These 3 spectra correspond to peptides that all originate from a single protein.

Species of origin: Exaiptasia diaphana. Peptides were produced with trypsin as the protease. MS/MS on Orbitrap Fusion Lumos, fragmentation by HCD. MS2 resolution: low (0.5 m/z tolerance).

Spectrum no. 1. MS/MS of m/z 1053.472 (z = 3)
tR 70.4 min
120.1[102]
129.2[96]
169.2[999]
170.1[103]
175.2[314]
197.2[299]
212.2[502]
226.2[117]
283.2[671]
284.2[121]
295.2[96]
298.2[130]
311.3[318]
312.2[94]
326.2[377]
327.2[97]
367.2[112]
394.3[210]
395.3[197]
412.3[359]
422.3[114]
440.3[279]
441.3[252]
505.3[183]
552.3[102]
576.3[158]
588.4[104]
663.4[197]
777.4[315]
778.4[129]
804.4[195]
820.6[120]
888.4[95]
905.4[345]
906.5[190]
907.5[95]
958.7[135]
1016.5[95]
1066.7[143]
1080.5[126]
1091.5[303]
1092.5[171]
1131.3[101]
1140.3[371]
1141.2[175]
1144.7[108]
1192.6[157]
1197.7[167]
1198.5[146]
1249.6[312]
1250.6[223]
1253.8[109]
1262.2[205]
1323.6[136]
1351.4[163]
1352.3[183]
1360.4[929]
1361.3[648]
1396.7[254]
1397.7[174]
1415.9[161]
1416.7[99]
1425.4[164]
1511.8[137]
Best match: GGPVEPVEDFTDFEKDFGTWQNSASQDR, probability 99%
Fragment assignments: immonium F (120.1) | y1 (175.2) | b3 (212.2) | a4 (283.2) | b4 (311.3) | a5 (412.3) | b5-H2O (422.3) | b5 (440.3) | y4 (505.3) | y5 (576.3) | y6 (663.4) | y7 (777.4) | y7 iso1 (778.4) | y14++ (820.6) | y8-NH3 (888.4) | y8 (905.4) | y8 iso1 (906.5) | y16++ (958.7) | y18++ (1066.7) | y9 (1091.5) | y9 iso1 (1092.5) | y19++ (1140.3) | y10 (1192.6) | y20++ (1197.7) | y11 (1249.6) | y11 iso1 (1250.6) | y21++ (1262.2) | y23++ (1360.4) | y12 (1396.7) | y12 iso1 (1397.7) | y24-H2O++ (1415.9) | y13 (1511.8)

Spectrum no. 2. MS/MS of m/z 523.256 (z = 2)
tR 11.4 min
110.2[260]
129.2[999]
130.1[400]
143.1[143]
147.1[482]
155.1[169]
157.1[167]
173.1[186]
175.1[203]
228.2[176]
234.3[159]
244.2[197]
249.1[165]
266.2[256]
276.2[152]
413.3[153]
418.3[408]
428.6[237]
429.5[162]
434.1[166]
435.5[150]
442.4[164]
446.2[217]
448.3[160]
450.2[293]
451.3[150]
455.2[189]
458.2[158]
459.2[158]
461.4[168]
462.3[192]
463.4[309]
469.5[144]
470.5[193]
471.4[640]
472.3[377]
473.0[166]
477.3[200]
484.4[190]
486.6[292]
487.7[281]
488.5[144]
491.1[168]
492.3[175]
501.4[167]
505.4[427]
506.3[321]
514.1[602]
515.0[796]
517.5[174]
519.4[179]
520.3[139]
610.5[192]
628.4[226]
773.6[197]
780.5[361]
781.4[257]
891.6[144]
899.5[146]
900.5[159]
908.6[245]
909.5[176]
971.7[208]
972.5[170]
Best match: HQFNTPSSK, probability 99%
Fragment assignments: y1-H2O (129.2) | y1 (147.1) | y2 (234.3) | b2-NH3 (249.1) | b2 (266.2) | b3 (413.3) | y4 (418.3) | prec-H2O++ (514.1) | y5 (519.4) | b5 (628.4) | y7 (780.5) | b8 (899.5) | y8 (908.6) | y8 iso1 (909.5)

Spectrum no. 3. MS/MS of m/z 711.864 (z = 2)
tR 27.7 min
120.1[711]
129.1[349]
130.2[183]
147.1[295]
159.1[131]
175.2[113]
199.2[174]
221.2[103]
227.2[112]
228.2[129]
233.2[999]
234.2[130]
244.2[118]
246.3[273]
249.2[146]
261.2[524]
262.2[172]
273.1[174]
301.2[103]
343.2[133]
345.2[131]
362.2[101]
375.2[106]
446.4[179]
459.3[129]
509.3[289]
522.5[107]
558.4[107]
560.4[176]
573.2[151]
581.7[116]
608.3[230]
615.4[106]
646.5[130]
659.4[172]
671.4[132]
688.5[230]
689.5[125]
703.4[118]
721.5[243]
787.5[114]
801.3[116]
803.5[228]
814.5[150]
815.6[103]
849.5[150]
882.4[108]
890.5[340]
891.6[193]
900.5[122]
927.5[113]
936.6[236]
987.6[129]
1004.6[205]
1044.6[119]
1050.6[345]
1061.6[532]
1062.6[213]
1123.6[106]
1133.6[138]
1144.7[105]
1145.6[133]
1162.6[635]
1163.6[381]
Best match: LFTGNSDQNTVVK, probability 99%
Fragment assignments: immonium F (120.1) | y1-H2O (129.1) | y1 (147.1) | y2-H2O (228.2) | a2 (233.2) | y2 (246.3) | b2 (261.2) | y3 (345.2) | b3 (362.2) | y4 (446.4) | y5 (560.4) | y6-NH3 (671.4) | y6 (688.5) | y6 iso1 (689.5) | y7 (803.5) | y8 (890.5) | y8 iso1 (891.6) | y9 (1004.6) | a10 (1050.6) | y10 (1061.6) | y10 iso1 (1062.6) | y11-NH3 (1145.6) | y11 (1162.6) | y11 iso1 (1163.6)

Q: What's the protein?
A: Metalloendopeptidase (A0A913Y2P2).

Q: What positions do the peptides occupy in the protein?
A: LFTGNSDQNTVVK (388-400), HQFNTPSSK (576-584), GGPVEPVEDFTDFEKDFGTWQNSASQDR (736-763).

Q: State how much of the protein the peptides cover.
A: Of the 1071 residues in the protein, the peptides cover 50, or 5%.